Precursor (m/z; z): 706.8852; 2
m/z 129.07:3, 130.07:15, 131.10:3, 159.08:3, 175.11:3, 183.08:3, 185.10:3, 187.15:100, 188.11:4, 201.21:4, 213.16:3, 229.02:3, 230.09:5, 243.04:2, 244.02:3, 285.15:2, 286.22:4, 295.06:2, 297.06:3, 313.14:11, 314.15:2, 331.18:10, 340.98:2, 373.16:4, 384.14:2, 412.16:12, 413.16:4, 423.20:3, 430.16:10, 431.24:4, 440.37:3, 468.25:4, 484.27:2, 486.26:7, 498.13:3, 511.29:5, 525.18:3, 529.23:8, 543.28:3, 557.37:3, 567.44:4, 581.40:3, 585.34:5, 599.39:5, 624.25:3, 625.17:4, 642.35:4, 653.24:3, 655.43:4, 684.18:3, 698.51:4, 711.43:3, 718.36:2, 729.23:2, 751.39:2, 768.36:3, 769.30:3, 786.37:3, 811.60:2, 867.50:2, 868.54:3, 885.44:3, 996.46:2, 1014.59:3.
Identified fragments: 187.15 y2, 286.22 y3, 230.09 b2, 331.18 b3, 430.16 b4, 529.23 b5, 642.35 b6, 786.37 b8, 885.44 b9, 1014.59 b10, 313.14 b3-H2O, 412.16 b4-H2O, 511.29 b5-H2O, 624.25 b6-H2O, 711.43 b7-H2O, 768.36 b8-H2O, 769.30 b8-NH3, 867.50 b9-H2O, 868.54 b9-NH3, 996.46 b10-H2O
Candidates:
  DNTVVLSGVELVPA, almost certain, 99%
Mods: none
Theoretical neutral mass: 1411.7559 Da
Backbone bonds with an ion: 10 of 13
From protein: MaoC-like dehydratase (MSMEI_5782, I7FLM5)
Protein positions: 273-286

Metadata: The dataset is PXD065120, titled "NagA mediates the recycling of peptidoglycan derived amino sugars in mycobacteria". The biological source of the sample is Mycolicibacterium smegmatis. Conditions of this sample: material: whole cells; medium: Middlebrook 7H9; time: mid-exponential phase (OD600 0.8); genotype: nagA deletion mutant. Digestion enzyme: trypsin. MS used: Orbitrap Fusion. Fragment masses are of low resolution, good to about 0.5 m/z.